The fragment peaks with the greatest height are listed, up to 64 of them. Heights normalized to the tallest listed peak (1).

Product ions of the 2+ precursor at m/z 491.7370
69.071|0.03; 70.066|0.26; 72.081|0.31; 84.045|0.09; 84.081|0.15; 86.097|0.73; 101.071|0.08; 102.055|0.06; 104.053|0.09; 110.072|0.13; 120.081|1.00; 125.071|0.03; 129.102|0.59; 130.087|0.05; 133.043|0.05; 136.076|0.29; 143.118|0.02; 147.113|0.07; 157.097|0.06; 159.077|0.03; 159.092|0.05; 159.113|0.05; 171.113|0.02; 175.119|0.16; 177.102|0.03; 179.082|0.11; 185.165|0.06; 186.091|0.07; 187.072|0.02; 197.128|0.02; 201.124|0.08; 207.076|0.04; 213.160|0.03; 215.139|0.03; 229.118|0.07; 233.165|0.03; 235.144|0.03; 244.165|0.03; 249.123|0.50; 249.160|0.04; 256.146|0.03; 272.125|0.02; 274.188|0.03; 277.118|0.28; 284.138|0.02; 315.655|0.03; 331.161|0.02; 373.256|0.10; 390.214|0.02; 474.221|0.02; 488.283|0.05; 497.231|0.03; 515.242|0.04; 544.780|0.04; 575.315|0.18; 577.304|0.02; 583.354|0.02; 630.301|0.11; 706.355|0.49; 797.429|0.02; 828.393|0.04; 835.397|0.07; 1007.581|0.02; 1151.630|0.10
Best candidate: FEMSDVVR (99%)
Molecular formula: C42H67N11O14S
Monoisotopic mass: 981.4590 Da
Mass error: +0.5 ppm
Intensity explained: 46%
Protein match: Phenylalanine--tRNA ligase beta subunit (NEMVEDRAFT_v1g188942, A7SEN4)
Species: Nematostella vectensis
Observed mass: 981.459 Da
Cleavage: one end was not made by the enzyme
Order not shown by the fragments: none
Labelled peaks:
ion	m/z
y1	175.119
y2	274.188
y3	373.256
y4	488.283
y5	575.315
y6	706.355
y7	835.397
b2	277.118
a2	249.123
immonium V	72.081
immonium E-H2O	84.045
immonium E	102.055
immonium M	104.053
immonium F	120.081

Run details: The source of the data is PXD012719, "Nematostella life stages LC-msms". The sample was obtained from Nematostella vectensis. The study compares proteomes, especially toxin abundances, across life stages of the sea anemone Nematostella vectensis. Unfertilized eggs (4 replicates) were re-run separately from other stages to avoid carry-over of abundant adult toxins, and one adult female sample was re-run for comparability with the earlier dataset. Digestion protease: trypsin. The spectra were recorded on Q Exactive. Fragments with a clear isotope pattern were recalculated as singly charged ions.